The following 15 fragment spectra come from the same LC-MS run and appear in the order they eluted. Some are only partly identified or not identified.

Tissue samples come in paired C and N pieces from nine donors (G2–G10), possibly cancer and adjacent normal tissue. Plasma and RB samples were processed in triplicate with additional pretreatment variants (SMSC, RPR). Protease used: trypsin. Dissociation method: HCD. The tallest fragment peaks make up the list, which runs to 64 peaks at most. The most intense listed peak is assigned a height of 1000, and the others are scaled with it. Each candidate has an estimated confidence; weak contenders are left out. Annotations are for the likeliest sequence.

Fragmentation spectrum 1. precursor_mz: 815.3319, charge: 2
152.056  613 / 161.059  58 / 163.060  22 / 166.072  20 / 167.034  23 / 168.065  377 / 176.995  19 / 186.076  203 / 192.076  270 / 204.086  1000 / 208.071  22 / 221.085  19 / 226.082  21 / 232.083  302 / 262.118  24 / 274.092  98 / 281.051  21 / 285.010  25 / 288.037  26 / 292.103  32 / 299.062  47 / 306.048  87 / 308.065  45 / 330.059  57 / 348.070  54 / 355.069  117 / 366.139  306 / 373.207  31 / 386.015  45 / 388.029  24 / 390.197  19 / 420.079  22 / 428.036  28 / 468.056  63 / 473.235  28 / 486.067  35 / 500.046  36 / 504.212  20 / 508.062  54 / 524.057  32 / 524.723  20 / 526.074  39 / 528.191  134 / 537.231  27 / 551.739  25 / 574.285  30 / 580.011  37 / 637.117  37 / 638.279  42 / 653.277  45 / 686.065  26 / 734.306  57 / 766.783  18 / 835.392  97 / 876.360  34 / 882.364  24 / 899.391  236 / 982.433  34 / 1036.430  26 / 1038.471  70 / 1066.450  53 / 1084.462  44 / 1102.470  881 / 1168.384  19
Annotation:
390.197	y3 +NEK
537.231	y4 +M(ox)
638.279	y5 +T
262.118	b2 +NF
473.235	y4-CH4SO
574.285	y5-CH4SO
168.065	HexNAc-2H2O
186.076	HexNAc-H2O
204.086	HexNAc
366.139	HexHexNAc
528.191	Hex2HexNAc
551.739	Y1 2+
653.277	Y2 2+
734.306	Y3 2+
899.391	Y0
1102.470	Y1
Possible identities: {"NFTM(ox)NEK, glycosylated (about 730 Da of glycan, composition uncertain)": "90%"}

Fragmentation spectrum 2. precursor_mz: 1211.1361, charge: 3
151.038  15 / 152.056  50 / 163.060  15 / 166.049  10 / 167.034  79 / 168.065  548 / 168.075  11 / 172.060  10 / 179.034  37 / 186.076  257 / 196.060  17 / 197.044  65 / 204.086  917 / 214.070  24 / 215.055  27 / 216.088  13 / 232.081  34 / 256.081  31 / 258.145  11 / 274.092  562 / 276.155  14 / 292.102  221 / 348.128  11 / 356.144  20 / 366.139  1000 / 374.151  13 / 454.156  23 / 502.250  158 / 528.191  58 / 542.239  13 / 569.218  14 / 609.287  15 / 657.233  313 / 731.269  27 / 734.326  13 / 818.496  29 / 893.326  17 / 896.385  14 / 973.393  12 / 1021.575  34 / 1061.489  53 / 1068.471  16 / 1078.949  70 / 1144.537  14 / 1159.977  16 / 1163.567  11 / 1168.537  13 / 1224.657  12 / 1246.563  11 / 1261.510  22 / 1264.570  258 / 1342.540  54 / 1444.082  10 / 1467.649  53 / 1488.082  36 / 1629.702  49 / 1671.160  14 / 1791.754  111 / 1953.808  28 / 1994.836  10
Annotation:
276.155	y2 +EK
502.250	y4 +PE
374.151	b3 +VNC(cam)
258.145	y2-H2O
356.144	b3-H2O
542.239	b5-H2O
168.065	HexNAc-2H2O
186.076	HexNAc-H2O
204.086	HexNAc
274.092	NeuAc-H2O
292.102	NeuAc
366.139	HexHexNAc
528.191	Hex2HexNAc
657.233	HexHexNAcNeuAc
734.326	Y2 2+
896.385	Y4 2+
1061.489	Y0
1264.570	Y1
1467.649	Y2
1629.702	Y3
1791.754	Y4
1953.808	Y5
Possible identities: {"VN(HexNAc5Hex6NeuAc2)C(cam)SVPEEK": "90%"}

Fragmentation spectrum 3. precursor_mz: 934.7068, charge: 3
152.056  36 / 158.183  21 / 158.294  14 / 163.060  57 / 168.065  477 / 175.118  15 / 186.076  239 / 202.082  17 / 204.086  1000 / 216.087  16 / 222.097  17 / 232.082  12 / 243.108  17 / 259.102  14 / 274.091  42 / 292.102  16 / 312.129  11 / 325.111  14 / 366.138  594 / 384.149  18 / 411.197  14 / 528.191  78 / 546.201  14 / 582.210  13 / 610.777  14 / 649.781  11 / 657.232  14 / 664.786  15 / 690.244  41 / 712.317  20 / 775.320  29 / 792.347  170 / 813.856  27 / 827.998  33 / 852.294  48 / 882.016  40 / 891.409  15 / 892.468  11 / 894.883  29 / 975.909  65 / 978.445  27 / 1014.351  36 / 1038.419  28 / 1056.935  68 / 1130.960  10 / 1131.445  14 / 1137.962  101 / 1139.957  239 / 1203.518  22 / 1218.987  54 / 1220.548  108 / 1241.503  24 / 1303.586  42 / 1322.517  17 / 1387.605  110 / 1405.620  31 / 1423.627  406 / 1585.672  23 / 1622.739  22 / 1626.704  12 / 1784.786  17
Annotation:
175.118	y1 +R
582.210	y4 +SC(cam)C(cam)
792.347	y6 +PL
891.409	y7 +V
978.445	y8 +S
243.108	b2 +NQ
775.320	y6-NH3
312.129	b3-H2O
411.197	b4-H2O
168.065	HexNAc-2H2O
186.076	HexNAc-H2O
204.086	HexNAc
366.138	HexHexNAc
528.191	Hex2HexNAc
610.777	Y0 2+
712.317	Y1 2+
813.856	Y2 2+
894.883	Y3 2+
975.909	Y4 2+
1056.935	Y5 2+
1220.548	Y0
1423.627	Y1
1626.704	Y2
Possible identities: {"NQSVPLSC(cam)C(cam)R with an N-glycan of about 1582 Da, composition not settled": "90%"}

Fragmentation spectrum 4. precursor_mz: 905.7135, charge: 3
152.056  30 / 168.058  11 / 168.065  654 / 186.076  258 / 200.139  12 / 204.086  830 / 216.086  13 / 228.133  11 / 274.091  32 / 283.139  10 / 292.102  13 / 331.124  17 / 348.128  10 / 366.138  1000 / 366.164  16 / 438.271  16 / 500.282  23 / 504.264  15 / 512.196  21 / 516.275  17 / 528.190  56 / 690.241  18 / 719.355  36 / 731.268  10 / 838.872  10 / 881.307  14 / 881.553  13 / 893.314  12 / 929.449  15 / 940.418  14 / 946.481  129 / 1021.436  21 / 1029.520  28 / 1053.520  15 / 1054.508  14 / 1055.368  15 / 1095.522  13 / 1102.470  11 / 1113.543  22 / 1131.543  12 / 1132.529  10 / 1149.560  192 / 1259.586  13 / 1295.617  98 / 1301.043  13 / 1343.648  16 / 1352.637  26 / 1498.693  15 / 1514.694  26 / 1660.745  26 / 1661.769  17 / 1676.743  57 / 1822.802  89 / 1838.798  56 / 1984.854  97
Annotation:
504.264	y4
719.355	y6 +SQ
228.133	b2 +NI
200.139	a2
168.065	HexNAc-2H2O
186.076	HexNAc-H2O
204.086	HexNAc
366.138	HexHexNAc
512.196	HexHexNAcFuc
528.190	Hex2HexNAc
838.872	Y4 2+
946.481	Y0
1149.560	Y1
1295.617	Y1+Fuc
1352.637	Y2
1498.693	Y2+Fuc
1514.694	Y3
1676.743	Y4
1838.798	Y5
331.124	internal-SQD
Possible identities: {"NISQDLEK carrying about 1769 Da of N-glycan of unsettled composition": "90%"}

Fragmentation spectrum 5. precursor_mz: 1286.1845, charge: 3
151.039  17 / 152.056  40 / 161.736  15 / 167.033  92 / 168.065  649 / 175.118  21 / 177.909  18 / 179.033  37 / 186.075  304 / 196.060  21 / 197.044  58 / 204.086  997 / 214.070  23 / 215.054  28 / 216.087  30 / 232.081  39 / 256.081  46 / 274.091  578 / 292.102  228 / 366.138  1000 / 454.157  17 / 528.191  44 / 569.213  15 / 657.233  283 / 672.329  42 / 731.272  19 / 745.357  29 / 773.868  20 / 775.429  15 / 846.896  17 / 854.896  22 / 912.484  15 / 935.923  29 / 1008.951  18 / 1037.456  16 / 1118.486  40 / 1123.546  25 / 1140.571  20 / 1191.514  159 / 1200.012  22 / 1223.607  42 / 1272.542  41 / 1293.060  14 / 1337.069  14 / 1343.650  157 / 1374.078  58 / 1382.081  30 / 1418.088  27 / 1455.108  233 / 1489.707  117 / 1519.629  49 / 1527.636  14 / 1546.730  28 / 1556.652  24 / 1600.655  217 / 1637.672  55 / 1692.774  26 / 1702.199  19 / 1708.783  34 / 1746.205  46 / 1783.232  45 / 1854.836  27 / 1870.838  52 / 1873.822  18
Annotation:
175.118	y1 +R
775.429	y7
912.484	y8 +H
168.065	HexNAc-2H2O
186.075	HexNAc-H2O
204.086	HexNAc
274.091	NeuAc-H2O
292.102	NeuAc
366.138	HexHexNAc
528.191	Hex2HexNAc
657.233	HexHexNAcNeuAc
672.329	Y1 2+
745.357	Y1+Fuc 2+
773.868	Y2 2+
846.896	Y2+Fuc 2+
854.896	Y3 2+
935.923	Y4 2+
1140.571	Y0
1343.650	Y1
1489.707	Y1+Fuc
1546.730	Y2
1692.774	Y2+Fuc
1708.783	Y3
1870.838	Y4
Possible identities: {"NN(HexNAc5Hex6Fuc1NeuAc2)HTASILDR": "90%"}

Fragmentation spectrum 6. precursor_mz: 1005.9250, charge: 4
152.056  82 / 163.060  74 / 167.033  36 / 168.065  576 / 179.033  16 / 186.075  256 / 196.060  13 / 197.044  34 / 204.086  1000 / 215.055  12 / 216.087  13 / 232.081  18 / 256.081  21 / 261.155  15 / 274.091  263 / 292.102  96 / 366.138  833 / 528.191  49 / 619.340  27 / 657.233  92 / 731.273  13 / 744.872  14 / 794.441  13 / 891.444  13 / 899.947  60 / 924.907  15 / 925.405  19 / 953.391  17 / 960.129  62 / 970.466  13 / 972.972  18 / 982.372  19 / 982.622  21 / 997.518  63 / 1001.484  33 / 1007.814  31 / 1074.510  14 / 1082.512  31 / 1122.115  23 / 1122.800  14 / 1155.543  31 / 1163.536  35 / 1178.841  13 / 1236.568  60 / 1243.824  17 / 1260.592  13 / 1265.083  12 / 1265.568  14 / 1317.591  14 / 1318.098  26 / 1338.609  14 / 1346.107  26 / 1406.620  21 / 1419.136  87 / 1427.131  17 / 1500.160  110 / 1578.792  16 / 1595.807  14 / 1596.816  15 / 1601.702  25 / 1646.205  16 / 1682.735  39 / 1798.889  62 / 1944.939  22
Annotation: none made
Possible identities: unknown

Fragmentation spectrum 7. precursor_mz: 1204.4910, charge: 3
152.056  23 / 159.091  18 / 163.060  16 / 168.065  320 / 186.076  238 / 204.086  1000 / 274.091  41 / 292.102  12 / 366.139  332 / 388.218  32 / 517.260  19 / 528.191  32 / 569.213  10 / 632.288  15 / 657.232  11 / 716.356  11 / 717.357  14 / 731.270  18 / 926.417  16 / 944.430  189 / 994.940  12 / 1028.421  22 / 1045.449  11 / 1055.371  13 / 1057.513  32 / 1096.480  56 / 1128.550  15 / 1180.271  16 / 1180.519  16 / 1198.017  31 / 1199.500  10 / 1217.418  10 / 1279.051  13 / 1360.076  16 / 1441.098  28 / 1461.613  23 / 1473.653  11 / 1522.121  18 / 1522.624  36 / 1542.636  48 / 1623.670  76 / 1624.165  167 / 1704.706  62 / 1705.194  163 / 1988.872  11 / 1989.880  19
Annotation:
388.218	y4
517.260	y5 +E
632.288	y6 +D
944.430	y9 +PSQ
1057.513	y10 +L
1128.550	y11 +A
1473.653	y14 +GC(cam)Q
1045.449	b9
926.417	y9-H2O
1028.421	b9-NH3
168.065	HexNAc-2H2O
186.076	HexNAc-H2O
204.086	HexNAc
366.139	HexHexNAc
528.191	Hex2HexNAc
994.940	Y0 2+
1096.480	Y1 2+
1198.017	Y2 2+
1279.051	Y3 2+
1360.076	Y4 2+
1441.098	Y5 2+
1988.872	Y0
159.091	immonium W
1989.880	Y0 isotope
Possible identities: {"WNNTGC(cam)QALPSQDEGPSK, glycosylated (about 1623 Da of glycan, composition uncertain)": "90%"}

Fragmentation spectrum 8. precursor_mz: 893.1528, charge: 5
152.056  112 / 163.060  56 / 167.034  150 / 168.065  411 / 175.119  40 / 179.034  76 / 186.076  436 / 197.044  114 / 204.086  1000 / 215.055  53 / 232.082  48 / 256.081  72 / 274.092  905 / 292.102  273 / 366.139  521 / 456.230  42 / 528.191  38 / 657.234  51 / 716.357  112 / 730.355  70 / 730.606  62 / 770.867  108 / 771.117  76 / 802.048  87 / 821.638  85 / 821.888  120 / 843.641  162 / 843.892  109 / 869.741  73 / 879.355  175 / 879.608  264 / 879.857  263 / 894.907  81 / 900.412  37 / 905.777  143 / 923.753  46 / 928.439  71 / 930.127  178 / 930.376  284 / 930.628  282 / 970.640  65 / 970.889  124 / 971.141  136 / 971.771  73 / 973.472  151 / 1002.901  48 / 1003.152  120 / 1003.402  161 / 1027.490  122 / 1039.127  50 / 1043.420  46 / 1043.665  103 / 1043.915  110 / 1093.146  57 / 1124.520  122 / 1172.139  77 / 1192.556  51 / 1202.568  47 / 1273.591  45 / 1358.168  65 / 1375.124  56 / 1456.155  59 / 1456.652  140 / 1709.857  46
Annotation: none made
Possible identities: unassigned

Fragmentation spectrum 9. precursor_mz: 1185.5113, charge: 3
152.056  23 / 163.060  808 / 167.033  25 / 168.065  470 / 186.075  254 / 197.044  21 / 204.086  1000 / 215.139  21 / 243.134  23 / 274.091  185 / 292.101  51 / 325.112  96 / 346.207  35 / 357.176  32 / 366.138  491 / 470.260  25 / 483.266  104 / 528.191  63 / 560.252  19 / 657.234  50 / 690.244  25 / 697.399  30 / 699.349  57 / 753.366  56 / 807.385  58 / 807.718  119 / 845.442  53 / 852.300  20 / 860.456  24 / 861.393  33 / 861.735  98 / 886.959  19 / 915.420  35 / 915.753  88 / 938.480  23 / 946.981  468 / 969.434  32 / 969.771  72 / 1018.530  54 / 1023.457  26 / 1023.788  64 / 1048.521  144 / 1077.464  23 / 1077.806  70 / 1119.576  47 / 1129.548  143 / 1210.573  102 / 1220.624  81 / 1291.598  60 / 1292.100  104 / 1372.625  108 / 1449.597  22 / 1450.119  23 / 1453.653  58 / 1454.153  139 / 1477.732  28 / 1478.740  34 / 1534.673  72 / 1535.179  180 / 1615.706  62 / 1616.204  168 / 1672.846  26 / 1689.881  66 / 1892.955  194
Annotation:
346.207	y3 +AQK
483.266	y4 +H
697.399	y6 +TI
860.456	y7 +Y
1018.530	y9 +GT
1119.576	y10 +T
1220.624	y11 +T
243.134	b2 +LE
357.176	b3 +N
470.260	b4 +I
699.349	b13-H2O 2+
215.139	a2
168.065	HexNAc-2H2O
186.075	HexNAc-H2O
204.086	HexNAc
366.138	HexHexNAc
528.191	Hex2HexNAc
753.366	Y3 3+
807.385	Y4 3+
845.442	Y0 2+
946.981	Y1 2+
1048.521	Y2 2+
1129.548	Y3 2+
1210.573	Y4 2+
1291.598	Y5 2+
1689.881	Y0
1892.955	Y1
807.718	Y4 3+ isotope
1292.100	Y5 2+ isotope
Possible identities: {"LENITTGTYTIHAQK plus an N-glycan near 1865 Da; its composition is open": "90%"}

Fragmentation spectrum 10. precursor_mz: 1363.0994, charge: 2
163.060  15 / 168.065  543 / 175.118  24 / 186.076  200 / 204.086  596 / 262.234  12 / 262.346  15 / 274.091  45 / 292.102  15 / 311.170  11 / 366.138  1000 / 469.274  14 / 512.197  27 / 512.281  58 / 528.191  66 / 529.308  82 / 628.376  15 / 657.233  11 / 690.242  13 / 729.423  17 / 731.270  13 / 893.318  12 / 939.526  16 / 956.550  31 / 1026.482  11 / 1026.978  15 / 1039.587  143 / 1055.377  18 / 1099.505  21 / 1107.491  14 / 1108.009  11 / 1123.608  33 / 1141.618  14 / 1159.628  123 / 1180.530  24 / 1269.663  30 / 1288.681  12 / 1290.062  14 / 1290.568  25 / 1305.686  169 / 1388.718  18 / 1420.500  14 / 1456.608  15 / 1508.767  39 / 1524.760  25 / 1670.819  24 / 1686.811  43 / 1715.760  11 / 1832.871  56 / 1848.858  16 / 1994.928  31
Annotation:
175.118	y1 +R
529.308	y5
628.376	y6 +V
729.423	y7 +T
512.281	y5-NH3
311.170	b3-H2O
168.065	HexNAc-2H2O
186.076	HexNAc-H2O
204.086	HexNAc
366.138	HexHexNAc
512.197	HexHexNAcFuc
528.191	Hex2HexNAc
956.550	Y0
1159.628	Y1
1305.686	Y1+Fuc
1508.767	Y2+Fuc
1524.760	Y3
1686.811	Y4
1848.858	Y5
Possible identities: {"NLTVPGSLR with an N-glycan of about 1769 Da, composition not settled": "90%"}

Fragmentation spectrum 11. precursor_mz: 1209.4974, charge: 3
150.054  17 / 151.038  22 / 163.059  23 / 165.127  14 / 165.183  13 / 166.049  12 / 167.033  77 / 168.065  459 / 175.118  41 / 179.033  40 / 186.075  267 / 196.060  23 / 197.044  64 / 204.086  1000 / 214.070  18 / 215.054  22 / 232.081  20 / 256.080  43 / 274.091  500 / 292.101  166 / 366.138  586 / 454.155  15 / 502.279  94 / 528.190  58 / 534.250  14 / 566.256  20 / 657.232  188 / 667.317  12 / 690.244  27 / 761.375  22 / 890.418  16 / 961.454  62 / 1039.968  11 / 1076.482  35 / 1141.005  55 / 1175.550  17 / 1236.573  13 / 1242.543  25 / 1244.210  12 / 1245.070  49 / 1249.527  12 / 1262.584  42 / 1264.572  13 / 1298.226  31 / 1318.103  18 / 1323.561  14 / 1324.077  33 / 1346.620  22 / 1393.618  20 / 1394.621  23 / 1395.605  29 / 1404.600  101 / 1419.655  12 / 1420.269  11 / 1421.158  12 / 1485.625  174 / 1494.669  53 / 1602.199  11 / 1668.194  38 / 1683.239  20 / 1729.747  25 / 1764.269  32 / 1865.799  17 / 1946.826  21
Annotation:
175.118	y1 +R
502.279	y4 +PMV
761.375	y6 +C(cam)V
890.418	y7 +E
961.454	y8 +A
1076.482	y9 +D
1175.550	y10 +V
1262.584	y11 +S
1393.618	y12 +M
1494.669	y13 +T
566.256	b6-H2O
168.065	HexNAc-2H2O
186.075	HexNAc-H2O
204.086	HexNAc
274.091	NeuAc-H2O
292.101	NeuAc
366.138	HexHexNAc
528.190	Hex2HexNAc
657.232	HexHexNAcNeuAc
1141.005	Y1 2+
1242.543	Y2 2+
1323.561	Y3 2+
1404.600	Y4 2+
1485.625	Y5 2+
1394.621	y12 isotope
Possible identities: {"EPGSN(HexNAc3Hex4NeuAc1)VTMSVDAEC(cam)VPMVR": "90%"}

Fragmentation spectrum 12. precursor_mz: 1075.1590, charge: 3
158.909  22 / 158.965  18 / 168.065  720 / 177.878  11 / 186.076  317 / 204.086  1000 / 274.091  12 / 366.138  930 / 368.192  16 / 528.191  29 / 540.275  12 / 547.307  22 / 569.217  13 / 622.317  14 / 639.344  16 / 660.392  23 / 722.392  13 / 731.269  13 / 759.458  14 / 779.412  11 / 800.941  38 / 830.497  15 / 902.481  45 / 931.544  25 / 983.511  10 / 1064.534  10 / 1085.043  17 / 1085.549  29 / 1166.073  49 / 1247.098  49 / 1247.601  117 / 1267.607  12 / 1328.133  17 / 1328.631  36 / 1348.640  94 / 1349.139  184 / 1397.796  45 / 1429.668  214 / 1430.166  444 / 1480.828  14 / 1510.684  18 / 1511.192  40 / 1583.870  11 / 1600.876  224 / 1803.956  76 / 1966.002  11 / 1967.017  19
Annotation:
547.307	y5
660.392	y6 +L
759.458	y7 +V
830.497	y8 +A
931.544	y9 +T
368.192	b4
639.344	b7 +VTA
622.317	b7-NH3
168.065	HexNAc-2H2O
186.076	HexNAc-H2O
204.086	HexNAc
366.138	HexHexNAc
528.191	Hex2HexNAc
800.941	Y1 2+
902.481	Y2 2+
983.511	Y3 2+
1064.534	Y4 2+
1397.796	Y0
1600.876	Y1
1803.956	Y2
1966.002	Y3
540.275	internal-PGNVTA
1967.017	Y3 isotope
Possible identities: {"VPGN(HexNAc5Hex5)VTAVLGETLK": "90%"}

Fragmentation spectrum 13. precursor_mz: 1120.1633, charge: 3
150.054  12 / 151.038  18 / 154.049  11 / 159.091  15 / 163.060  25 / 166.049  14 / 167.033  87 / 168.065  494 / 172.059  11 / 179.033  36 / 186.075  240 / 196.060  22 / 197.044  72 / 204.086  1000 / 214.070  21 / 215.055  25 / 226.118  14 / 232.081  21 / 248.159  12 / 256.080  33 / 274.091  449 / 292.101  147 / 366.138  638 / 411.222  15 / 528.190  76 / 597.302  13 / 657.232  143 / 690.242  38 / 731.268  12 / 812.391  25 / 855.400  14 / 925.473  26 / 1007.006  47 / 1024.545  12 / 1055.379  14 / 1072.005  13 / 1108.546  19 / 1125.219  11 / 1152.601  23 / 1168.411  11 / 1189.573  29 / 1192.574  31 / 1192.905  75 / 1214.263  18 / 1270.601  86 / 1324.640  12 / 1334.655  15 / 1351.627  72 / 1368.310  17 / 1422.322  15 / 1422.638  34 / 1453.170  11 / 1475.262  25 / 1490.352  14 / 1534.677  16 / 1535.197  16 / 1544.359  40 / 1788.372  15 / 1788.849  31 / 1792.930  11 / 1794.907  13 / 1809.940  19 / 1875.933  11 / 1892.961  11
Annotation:
248.159	y2 +TK
411.222	y3 +Y
597.302	y4 +W
812.391	y6 +NT
925.473	y7 +L
1024.545	y8 +V
1152.601	y9 +Q
168.065	HexNAc-2H2O
186.075	HexNAc-H2O
204.086	HexNAc
274.091	NeuAc-H2O
292.101	NeuAc
366.138	HexHexNAc
528.190	Hex2HexNAc
657.232	HexHexNAcNeuAc
1007.006	Y1 2+
1108.546	Y2 2+
1189.573	Y3 2+
1270.601	Y4 2+
1351.627	Y5 2+
1809.940	Y0
159.091	immonium W
Possible identities: {"LN(HexNAc3Hex4NeuAc1)DTTLQVLNTWYTK": "90%"}

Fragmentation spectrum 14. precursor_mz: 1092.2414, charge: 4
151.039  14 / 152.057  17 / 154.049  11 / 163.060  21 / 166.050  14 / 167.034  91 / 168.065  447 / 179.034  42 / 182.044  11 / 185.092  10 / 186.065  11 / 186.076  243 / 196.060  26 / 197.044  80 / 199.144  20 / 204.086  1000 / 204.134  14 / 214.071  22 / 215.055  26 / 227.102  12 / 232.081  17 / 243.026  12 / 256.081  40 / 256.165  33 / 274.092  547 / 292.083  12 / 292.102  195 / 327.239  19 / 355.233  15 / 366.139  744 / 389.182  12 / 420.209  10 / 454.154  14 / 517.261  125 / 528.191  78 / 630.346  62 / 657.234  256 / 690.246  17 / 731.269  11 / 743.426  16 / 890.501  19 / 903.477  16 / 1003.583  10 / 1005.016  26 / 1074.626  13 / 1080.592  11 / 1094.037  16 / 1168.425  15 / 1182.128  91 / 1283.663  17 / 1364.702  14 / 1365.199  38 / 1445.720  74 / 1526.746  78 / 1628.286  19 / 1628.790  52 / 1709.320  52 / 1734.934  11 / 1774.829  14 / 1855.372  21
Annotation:
204.134	y2 +GK
420.209	y4 +SE
517.261	y5 +P
630.346	y6 +L
743.426	y7 +I
890.501	y8 +F
1003.583	y9 +L
1074.626	y10 +A
903.477	y17 2+
199.144	b2 +VV
256.165	b3 +G
355.233	b4 +V
327.239	a4
168.065	HexNAc-2H2O
186.076	HexNAc-H2O
204.086	HexNAc
274.092	NeuAc-H2O
292.102	NeuAc
366.139	HexHexNAc
528.191	Hex2HexNAc
657.234	HexHexNAcNeuAc
1080.592	Y0 2+
1182.128	Y1 2+
1283.663	Y2 2+
1364.702	Y3 2+
1445.720	Y4 2+
1526.746	Y5 2+
185.092	internal-PS
389.182	internal-PYQ
1365.199	Y3 2+ isotope
Possible identities: {"VVGVPYQGN(HexNAc4Hex5NeuAc2)ATALFILPSEGK isolated at M+1": "90%"}

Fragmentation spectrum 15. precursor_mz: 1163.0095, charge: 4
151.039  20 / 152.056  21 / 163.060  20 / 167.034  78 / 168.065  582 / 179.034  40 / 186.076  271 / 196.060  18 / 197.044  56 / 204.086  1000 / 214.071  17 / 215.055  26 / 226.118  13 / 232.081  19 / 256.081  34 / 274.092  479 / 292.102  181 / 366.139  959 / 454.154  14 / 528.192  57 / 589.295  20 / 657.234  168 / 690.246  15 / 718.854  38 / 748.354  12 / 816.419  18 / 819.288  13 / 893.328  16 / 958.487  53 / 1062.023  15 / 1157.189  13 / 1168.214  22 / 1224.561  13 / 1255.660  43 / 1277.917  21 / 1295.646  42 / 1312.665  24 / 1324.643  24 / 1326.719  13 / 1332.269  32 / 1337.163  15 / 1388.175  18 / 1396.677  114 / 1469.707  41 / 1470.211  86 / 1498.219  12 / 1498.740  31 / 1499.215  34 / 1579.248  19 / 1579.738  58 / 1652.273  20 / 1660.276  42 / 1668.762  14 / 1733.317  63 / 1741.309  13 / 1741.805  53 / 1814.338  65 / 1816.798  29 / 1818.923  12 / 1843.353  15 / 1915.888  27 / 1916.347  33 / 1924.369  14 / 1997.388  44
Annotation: none made
Possible identities: no reliable match